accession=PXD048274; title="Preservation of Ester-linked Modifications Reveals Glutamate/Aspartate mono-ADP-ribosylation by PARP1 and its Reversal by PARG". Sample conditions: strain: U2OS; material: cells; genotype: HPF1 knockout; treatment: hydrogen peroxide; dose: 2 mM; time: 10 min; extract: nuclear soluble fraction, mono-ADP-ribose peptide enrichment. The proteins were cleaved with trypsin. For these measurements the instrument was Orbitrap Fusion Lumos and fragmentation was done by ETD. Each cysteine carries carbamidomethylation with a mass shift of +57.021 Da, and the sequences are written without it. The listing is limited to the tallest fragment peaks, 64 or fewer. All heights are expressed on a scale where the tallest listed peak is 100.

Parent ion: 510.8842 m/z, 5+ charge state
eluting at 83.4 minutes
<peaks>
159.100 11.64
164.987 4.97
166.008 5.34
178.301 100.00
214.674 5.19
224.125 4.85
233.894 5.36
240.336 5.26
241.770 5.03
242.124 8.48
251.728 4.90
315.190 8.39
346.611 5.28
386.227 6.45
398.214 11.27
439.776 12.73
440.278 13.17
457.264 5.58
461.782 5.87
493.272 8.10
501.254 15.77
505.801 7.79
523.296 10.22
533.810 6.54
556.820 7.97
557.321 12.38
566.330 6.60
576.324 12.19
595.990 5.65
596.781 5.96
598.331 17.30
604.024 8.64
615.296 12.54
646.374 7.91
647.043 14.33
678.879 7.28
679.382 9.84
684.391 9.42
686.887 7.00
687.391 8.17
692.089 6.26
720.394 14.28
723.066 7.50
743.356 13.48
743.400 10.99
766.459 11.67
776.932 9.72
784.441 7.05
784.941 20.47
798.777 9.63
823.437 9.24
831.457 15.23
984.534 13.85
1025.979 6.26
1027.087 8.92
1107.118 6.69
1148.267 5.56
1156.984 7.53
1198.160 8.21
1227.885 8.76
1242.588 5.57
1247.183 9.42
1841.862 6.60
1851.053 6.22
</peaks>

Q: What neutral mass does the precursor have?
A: With 1.00728 as the proton mass, (m/z − 1.00728) × 5 = 2549.385 Da.

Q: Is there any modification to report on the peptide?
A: None to report.

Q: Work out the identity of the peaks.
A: 159.100 z1, 242.124 c2, 315.190 z3, 386.227 z4, 398.214 c4, 461.782 c9++, 501.254 z5, 523.296 c15+++, 533.810 c11++, 556.820 z10++, 595.990 z16+++, 598.331 c12++, 615.296 z6, 646.374 c18+++, 678.879 z12++, 679.382 z12++ iso1, 684.391 c19+++, 720.394 c14++, 743.356 z7, 743.400 z13++, 766.459 c8, 784.441 c15++, 984.534 z9

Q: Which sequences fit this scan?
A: HSVGVVIGRSGEMIKKIQNDAGVR
Posterior probability: 0.99

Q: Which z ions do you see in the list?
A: z1, z3, z4, z5, z6, z7, z9, z10, z12, z13 and z16.

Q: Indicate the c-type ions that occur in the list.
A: c2, c4, c8, c9, c11, c12, c14, c15, c18 and c19.

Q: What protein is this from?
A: Far upstream element-binding protein 2 (KHSRP, Q92945), residues 332 to 355.

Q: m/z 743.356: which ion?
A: That peak, m/z 743.356, is z7: the last 7 residues (QNDAGVR), charge 1+.